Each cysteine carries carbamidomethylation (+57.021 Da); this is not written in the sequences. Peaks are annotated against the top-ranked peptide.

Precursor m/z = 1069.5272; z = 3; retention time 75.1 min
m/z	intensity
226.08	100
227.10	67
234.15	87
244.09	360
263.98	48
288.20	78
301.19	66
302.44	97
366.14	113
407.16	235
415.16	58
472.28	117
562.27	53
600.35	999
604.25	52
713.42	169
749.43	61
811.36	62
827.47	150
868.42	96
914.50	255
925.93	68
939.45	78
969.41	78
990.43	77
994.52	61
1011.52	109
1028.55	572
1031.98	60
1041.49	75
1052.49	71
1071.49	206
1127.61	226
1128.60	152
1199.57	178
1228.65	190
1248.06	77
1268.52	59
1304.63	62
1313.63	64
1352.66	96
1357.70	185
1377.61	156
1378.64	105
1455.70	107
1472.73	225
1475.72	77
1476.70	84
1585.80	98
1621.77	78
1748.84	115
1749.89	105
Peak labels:
  226.08 b2-H2O
  244.09 b2
  288.20 y2
  407.16 b3
  600.35 y5
  713.42 y6
  811.36 b13^2
  827.47 y7
  914.50 y8
  1011.52 y9-NH3
  1028.55 y9
  1031.98 b17-NH3^2
  1127.61 y10
  1228.65 y11
  1352.66 b23^2
  1357.70 y12
  1455.70 y13-NH3
  1472.73 y13
  1585.80 y14
Suggested sequence: NEYSSELEKHQLYIDETVNSNIPTNLR (prob. 0.99)
Modified residues: none
Molecular formula: C138H216N38O50
Explained intensity: 59%
Bond coverage: 14 of 26
Precursor neutral mass: 3205.560 Da
Peptide ends: one end was not made by the enzyme
Order not fixed by the main ion series: N1-E2, S4-Y13, T24-N25, L26-R27

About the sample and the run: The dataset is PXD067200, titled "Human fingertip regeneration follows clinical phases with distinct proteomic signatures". The biological source of the sample is Homo sapiens. The digestion used trypsin. MS/MS acquired on Q Exactive HF.